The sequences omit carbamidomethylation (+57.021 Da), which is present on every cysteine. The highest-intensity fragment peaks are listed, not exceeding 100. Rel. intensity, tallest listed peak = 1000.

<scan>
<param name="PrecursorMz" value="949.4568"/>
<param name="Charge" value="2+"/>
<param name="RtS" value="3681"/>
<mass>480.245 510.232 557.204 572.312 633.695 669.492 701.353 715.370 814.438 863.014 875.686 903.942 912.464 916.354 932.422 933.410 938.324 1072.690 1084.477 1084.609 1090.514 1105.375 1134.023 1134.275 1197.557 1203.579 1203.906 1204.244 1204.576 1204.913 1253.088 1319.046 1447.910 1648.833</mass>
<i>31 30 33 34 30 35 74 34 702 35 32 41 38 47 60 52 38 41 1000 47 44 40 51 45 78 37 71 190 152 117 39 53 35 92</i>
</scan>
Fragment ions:
572.312 b5+
701.353 b6+
814.438 b7+
1084.477 y9+
1197.557 y10+
1648.833 b14+
Hits:
1. LVEMVEIPTNDFFIAC, probability 90%
Molecular formula: C86H132N18O26S2 | Monoisotopic mass: 1896.9002 Da | Mass error: -0.6 ppm | Matched intensity: 57% | Backbone bonds with an ion: 4 of 15 | Source protein: CTP synthase (pyrG, P65923)

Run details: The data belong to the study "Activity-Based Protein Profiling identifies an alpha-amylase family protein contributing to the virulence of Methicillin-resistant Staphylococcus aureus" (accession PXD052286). Species: Staphylococcus aureus. Activity-based protein profiling was used to find active retaining glycosidases in methicillin-resistant Staphylococcus aureus as possible drug targets. Live USA300 JE2 cells were labelled with a cocktail of three biotinylated glycosidase probes or with DMSO vehicle, in three biological replicates, and the probe-bound proteins were enriched on streptavidin and identified by LC-MS/MS. Candidate enzymes were then tested by CRISPRi silencing for growth, biofilm formation and virulence. Recorded for this sample: strain: USA300 JE2; material: cells; medium: tryptic soy agar with 100 mM MgCl2; time: 24 h growth; extract: streptavidin enrichment of probe-labelled proteins. Digested with trypsin. Acquired on LTQ Orbitrap with CID.